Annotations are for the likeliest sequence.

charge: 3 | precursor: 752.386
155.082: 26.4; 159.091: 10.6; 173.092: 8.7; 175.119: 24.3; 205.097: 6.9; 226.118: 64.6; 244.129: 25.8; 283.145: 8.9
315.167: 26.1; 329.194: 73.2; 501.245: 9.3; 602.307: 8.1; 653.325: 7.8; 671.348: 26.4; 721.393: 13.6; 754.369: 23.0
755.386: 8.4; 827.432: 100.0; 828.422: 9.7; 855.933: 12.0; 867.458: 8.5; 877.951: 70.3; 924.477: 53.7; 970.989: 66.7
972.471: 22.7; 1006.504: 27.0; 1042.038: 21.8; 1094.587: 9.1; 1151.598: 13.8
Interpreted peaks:
y1	175.12
y3	329.19
y7	671.35
y13^2+	721.39
y15^2+	827.43
y16^2+	877.95
y17^2+	970.99
y18^2+	1006.50
y19^2+	1042.04
b2	173.09
b3	244.13
b4	315.17
b5	501.25
b2-18	155.08
b3-18	226.12
imm W	159.09
Best hit: ATAAWTPDRPWFAIGGIDGPR - 90%
Molecular formula: C104H151N29O28 | Theoretical neutral mass: 2254.1283 Da | Cleavages seen: 9 of 20 | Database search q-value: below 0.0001 | Source protein: Thiamine-phosphate synthase (thiE, A0A9R0UDN1) | Taxon: Amycolatopsis mediterranei | Observed mass: 2254.136 Da | Residues whose order the peaks leave open: A1-T2, P7-D8, R9-I14, G15-D18, G19-P20

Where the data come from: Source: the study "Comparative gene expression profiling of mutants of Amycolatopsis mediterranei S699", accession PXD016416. Species: Amycolatopsis mediterranei S699. Cells lysed in SDS/DTT buffer with heat-freeze cycles and bead beating, acetone/TCA precipitation, trypsin digestion (in-solution or in-gel), nanoLC C18 reversed-phase with data-dependent MS/MS on an Orbitrap. Sample conditions: material: cells. The proteins underwent trypsin digestion. Instrument = Q Exactive.